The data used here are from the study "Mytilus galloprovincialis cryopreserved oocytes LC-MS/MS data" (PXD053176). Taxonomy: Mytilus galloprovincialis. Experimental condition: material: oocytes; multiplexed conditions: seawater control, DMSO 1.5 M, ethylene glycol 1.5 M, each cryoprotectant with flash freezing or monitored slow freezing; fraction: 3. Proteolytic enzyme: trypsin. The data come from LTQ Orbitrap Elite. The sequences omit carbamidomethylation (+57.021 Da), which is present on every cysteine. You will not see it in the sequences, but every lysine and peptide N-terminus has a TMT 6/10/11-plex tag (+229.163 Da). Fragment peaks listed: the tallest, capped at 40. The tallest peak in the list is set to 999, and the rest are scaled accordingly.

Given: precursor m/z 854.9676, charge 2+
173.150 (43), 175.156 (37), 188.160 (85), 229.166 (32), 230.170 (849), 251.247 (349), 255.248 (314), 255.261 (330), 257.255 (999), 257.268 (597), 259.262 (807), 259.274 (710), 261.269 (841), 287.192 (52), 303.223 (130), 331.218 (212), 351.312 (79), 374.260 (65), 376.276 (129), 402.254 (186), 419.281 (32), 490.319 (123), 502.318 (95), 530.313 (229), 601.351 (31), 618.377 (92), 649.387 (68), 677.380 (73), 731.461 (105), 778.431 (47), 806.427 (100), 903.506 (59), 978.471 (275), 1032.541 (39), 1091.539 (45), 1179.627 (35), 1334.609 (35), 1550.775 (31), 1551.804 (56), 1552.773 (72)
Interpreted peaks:
y(1)	376.28
y(2)	490.32
y(3)	618.38
y(4)	731.46
y(6)	903.51
y(8)	1179.63
b(1)	331.22
b(2)	402.25
b(3)	530.31
b(4)	677.38
b(5)	806.43
b(7)	978.47
y(3)-NH3	601.35
a(1)	303.22
a(2)	374.26
a(3)	502.32
a(4)	649.39
a(5)	778.43
cleaved tag	230.17
Best candidate: TAQFEGDLQNK (very strong)
Mass error: +0.5 ppm | Intensity explained: 34% | Source protein: Vitellogenin domain-containing protein (MGAL_10B068583, A0A8B6DJL7) | Location: 908-918